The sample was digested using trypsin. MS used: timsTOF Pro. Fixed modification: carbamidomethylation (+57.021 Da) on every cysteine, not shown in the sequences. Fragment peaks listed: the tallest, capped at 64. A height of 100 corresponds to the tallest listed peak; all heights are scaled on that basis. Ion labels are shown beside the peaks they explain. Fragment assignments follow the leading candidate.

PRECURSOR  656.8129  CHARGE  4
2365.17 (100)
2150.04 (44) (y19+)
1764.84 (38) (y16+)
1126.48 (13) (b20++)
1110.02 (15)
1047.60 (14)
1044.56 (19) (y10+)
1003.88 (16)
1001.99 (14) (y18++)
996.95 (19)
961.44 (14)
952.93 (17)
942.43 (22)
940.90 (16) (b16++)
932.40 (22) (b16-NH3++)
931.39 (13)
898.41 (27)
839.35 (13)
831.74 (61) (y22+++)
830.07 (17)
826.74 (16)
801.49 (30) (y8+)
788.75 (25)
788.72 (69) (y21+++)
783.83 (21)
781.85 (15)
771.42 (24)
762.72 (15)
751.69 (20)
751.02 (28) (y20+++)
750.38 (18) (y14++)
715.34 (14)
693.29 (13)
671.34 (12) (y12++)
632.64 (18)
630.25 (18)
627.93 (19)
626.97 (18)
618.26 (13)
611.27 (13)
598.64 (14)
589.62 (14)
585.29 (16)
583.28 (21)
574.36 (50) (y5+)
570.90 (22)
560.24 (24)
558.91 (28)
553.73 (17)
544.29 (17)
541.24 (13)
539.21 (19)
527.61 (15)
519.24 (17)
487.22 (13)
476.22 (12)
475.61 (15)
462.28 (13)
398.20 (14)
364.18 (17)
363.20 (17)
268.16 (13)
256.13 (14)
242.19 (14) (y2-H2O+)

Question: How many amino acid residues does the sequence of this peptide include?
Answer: 23 residues in total.

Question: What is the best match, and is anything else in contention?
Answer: MELTFTHHQSAHCENGVASNLLK, 0.99

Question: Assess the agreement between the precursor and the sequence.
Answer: With a calculated m/z of 656.8141, the error comes to -1.8 ppm.

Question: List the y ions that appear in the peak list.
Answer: y5, y8, y10, y12, y14, y16, y18, y19, y20, y21 and y22.